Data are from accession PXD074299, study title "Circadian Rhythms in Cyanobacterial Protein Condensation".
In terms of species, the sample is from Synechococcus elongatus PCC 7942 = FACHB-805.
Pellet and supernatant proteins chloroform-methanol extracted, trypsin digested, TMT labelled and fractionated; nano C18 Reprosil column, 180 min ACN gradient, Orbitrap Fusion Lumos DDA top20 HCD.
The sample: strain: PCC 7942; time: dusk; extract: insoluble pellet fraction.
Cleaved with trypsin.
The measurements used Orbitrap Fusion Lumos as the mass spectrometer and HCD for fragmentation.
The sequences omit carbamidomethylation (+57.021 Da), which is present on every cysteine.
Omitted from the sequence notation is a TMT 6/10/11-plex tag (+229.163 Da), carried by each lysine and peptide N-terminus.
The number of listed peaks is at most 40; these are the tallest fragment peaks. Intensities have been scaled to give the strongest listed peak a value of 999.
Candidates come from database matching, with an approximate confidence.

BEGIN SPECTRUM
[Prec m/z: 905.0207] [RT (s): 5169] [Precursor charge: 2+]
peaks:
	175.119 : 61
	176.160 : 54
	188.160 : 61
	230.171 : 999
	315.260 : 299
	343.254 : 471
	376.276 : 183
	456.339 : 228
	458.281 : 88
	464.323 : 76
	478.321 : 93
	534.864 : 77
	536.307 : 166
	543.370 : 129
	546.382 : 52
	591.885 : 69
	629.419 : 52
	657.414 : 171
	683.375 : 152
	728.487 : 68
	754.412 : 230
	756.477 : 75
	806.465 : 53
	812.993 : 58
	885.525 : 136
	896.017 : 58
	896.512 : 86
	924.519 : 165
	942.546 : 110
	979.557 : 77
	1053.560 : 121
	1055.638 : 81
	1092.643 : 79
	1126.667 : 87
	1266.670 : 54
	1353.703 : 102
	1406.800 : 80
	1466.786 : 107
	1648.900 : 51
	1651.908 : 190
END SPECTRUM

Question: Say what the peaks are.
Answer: 376.276 y1 +K | 536.307 y2 +C | 683.375 y3 +F | 754.412 y4 +A | 924.519 y6 +GI | 1053.560 y7 +E | 1266.670 y9 +NV | 1353.703 y10 +S | 1466.786 y11 +L | 343.254 b1 +I | 456.339 b2 +L | 543.370 b3 +S | 657.414 b4 +N | 756.477 b5 +V | 885.525 b6 +E | 942.546 b7 +G | 1055.638 b8 +I | 1126.667 b9 +A | 315.260 a1 | 629.419 a4 | 728.487 a5 | 896.017 parent-H2O++ | 896.512 parent-NH3++ | 230.171 cleaved tag

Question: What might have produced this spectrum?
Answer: ILSNVEGIAFCK
Confidence: 0.99
Lower-ranked matches: none

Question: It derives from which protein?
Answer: PhoH-like protein (Synpcc7942_1775, Q31MB4), residues 281 to 292.